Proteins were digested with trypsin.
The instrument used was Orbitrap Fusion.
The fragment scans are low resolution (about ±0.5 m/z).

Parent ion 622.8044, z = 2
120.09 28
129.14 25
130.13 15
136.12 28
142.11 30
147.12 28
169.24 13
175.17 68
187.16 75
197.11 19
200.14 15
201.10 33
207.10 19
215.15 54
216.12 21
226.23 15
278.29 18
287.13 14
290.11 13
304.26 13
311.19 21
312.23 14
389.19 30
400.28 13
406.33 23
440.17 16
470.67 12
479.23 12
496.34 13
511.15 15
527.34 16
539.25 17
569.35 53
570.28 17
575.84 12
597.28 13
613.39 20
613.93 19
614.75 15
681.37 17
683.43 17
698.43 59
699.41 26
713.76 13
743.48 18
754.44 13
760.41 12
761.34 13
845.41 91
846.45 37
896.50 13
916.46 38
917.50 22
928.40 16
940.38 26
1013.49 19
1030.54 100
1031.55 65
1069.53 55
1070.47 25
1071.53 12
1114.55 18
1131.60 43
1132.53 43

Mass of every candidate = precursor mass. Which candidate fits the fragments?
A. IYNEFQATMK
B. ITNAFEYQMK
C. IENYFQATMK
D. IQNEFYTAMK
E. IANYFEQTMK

The answer is ITNAFEYQMK, option B.

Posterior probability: 0.99
Fragment assignments: 147.12 y1 | 278.29 y2 | 406.33 y3 | 569.35 y4 | 698.43 y5 | 845.41 y6 | 916.46 y7 | 1030.54 y8 | 1131.60 y9 | 215.15 b2 | 400.28 b4 | 129.14 y1-H2O | 681.37 y5-NH3 | 1013.49 y8-NH3 | 1114.55 y9-NH3 | 197.11 b2-H2O | 311.19 b3-H2O | 187.16 a2 | 613.93 precursor-H2O^2+ | 120.09 imm(F) | 136.12 imm(Y) | 570.28 y4 M+1 | 699.41 y5 M+1 | 846.45 y6 M+1 | 917.50 y7 M+1 | 1031.55 y8 M+1